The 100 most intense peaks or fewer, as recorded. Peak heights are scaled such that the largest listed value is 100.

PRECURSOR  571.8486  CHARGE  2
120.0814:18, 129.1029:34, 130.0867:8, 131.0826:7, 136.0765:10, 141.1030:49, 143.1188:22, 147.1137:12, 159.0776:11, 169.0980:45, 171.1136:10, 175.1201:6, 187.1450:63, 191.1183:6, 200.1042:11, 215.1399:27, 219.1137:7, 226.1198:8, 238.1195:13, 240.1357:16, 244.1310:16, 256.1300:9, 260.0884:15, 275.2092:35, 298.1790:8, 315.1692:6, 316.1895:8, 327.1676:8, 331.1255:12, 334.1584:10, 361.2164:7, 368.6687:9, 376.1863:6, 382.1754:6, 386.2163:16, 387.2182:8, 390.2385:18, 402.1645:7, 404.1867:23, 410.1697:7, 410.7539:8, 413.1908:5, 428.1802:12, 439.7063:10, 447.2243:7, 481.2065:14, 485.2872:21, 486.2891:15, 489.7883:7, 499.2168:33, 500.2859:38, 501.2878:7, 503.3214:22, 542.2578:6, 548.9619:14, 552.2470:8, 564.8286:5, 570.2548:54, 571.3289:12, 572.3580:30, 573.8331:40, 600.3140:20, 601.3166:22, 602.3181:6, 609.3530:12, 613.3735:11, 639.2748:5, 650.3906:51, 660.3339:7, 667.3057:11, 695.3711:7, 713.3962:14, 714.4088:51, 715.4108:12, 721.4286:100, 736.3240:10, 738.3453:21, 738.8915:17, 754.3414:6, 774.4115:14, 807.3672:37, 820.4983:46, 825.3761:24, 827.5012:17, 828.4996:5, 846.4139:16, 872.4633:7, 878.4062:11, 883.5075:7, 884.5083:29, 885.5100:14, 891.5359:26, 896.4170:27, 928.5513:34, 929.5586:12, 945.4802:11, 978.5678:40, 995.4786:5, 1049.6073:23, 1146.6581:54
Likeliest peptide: TITLTLPANAK
Reliability: 99%
PTMs: none
Formula: C51H91N13O16
Calculated monoisotopic mass: 1141.6707 Da
Cleavages seen: 6 of 10
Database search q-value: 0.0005
Neutral mass: 1141.683 Da
Peak assignments: 129.1029 (y1-H2O), 130.0867 (y1-NH3), 147.1137 (y1), 187.1450 (a2), 215.1399 (b2), 298.1790 (b3-H2O), 315.1692 (y3-NH3), 316.1895 (b3), 500.2859 (y5), 501.2878 (y5 M+1), 613.3735 (y6), 714.4088 (y7), 715.4108 (y7 M+1), 827.5012 (y8), 828.4996 (y8 M+1), 928.5513 (y9), 929.5586 (y9 M+1), 978.5678 (b10-H2O)
Probably co-isolated: APASGDAPASAVAFLDKK (3+, m/z 572.64): 169.0980 (b2), 240.1357 (b3), 275.2092 (y2), 327.1676 (b4), 390.2385 (y3), 499.2168 (b6), 503.3214 (y4), 570.2548 (b7), 650.3906 (y5), 667.3057 (b8), 721.4286 (y6), 738.3453 (b9), 820.4983 (y7), 825.3761 (b10), 891.5359 (y8), 896.4170 (b11), 1049.6073 (y10), 1146.6581 (y11)

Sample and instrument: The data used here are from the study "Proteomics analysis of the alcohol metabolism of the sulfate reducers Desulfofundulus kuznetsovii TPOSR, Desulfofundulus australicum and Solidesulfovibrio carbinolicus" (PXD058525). Experimental condition: material: cells; genotype: wild type; treatment: electron donor: methanol; dose: 20 mM; medium: sulfate basal medium with cobalt and vitamin B12; time: mid-exponential phase. Digestion was done with trypsin. Tandem mass spectra were obtained on Orbitrap Exploris 480 by means of HCD fragmentation.